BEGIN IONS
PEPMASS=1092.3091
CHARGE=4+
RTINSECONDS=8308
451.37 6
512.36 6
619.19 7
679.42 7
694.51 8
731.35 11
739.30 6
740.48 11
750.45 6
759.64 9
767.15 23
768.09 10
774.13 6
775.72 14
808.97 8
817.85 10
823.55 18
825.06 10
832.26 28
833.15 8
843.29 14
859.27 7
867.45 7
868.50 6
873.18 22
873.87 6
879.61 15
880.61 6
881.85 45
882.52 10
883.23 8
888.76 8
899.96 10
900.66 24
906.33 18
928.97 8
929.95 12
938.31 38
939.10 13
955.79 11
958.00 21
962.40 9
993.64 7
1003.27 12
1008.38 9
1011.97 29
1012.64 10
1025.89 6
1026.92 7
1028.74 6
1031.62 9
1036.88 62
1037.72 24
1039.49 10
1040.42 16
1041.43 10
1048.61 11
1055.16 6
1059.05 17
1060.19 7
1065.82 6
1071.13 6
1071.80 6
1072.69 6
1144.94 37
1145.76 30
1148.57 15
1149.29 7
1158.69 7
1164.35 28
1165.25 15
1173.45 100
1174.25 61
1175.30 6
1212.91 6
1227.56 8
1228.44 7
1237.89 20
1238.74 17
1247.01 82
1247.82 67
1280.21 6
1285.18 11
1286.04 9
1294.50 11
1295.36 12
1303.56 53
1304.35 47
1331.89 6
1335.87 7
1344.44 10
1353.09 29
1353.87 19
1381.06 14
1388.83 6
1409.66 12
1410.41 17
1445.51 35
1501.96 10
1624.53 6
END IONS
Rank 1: QVFAENK(+304.21)DEIALVLFGTDGTDNPLSGGDQYQNITVHR
Probability correct: 0.90
Mods: a TMTpro tag on K7 | Molecular formula: C185[13C]7H298N50[15N]2O64 | Precursor mass error: +5.4 ppm | Explained intensity: 36% | Bond coverage: 14 of 36 | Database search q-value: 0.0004
Explained peaks:
y4: 512.36
y6: 739.30
y7: 867.45
y9: 1158.69
y12^2+: 694.51
y16^2+: 899.96
y18^2+: 1008.38
y19^2+: 1036.88
y21^2+: 1144.94
y22^2+: 1173.45
y23^2+: 1247.01
y24^2+: 1303.56
y25^2+: 1353.09
y26^2+: 1409.66
b11^2+: 775.72
b12^2+: 832.26
b13^2+: 881.85
b14^2+: 938.31
b16^2+: 1040.42
b18^2+: 1148.57

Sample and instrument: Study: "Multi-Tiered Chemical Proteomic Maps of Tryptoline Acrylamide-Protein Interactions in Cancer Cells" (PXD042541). Source organism: Homo sapiens. Experimental condition: strain: Ramos; material: cells. Proteins were proteolysed with trypsin. MS/MS fragmentation: CID. Expect fragment mass errors of up to 0.5 m/z.